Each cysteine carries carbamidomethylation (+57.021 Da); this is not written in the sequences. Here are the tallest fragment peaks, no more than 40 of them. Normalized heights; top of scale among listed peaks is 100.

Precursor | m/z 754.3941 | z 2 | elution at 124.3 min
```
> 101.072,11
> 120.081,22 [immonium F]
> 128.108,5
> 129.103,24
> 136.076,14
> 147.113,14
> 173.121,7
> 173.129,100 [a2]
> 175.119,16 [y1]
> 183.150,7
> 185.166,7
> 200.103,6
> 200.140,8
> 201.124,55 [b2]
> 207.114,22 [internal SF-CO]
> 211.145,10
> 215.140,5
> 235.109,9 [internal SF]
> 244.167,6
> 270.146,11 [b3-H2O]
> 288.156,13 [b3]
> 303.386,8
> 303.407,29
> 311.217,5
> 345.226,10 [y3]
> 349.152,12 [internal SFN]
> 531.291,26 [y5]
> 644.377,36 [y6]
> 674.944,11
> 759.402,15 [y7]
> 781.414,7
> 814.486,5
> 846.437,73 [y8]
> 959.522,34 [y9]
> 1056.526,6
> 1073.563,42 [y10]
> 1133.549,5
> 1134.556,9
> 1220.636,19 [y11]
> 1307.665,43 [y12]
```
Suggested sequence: TVSFNLSDIGEGIR - 99%
Mods: none
Calculated monoisotopic mass: 1506.7678 Da
Precursor error: +3.9 ppm
Share of listed intensity explained: 73%
Protein match: Dihydrolipoamide acetyltransferase component of pyruvate dehydrogenase complex (Dbct, Q9VXY3)
Residues: 38-51
Protein's organism: Drosophila melanogaster
Order not shown by the fragments: T1-V2, G10-E11, G12-I13

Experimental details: Biological source: Drosophila melanogaster. The digesting enzyme was trypsin. The fragments were produced by HCD.